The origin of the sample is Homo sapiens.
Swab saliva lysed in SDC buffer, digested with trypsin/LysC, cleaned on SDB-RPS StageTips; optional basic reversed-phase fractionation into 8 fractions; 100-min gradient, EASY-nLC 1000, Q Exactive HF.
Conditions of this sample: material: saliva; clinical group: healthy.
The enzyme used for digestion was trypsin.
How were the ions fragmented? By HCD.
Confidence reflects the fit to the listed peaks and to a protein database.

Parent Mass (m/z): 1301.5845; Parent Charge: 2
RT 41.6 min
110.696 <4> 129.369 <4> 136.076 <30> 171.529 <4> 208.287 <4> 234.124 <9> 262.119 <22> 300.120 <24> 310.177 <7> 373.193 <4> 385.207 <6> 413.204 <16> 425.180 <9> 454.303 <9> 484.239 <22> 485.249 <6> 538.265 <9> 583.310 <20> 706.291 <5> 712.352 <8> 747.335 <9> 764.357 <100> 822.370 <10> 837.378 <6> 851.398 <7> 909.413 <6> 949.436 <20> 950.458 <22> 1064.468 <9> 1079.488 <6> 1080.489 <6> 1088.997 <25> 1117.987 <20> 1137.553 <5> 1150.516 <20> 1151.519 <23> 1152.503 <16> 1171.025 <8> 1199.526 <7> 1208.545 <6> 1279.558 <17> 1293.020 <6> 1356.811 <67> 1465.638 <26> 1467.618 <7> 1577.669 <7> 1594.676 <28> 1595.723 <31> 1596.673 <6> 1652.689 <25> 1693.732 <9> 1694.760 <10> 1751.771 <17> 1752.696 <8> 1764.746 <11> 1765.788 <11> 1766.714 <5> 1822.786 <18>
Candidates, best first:
1. [Acetyl]-GFYPSDISVEWESNGQPENNYK (90%)
Modifications: acetylation on the N-terminus
Formula: C116H160N28O41
Calculated mass: 2601.1296 Da
Explained intensity: 42%
Measured neutral mass: 2601.154 Da
Assignments: y2+ (310.177), y4+ (538.265), y6+ (764.357), y8+ (949.436), y10+ (1150.516), y11+ (1279.558), y12+ (1465.638), y13+ (1594.676), y14+ (1693.732), b7+ (822.370), b8+ (909.413), y6-NH3+ (747.335), y13-NH3+ (1577.669), internal PSD (300.120), internal PSDI (413.204), imm(Y) (136.076), y10+ isotope (1151.519)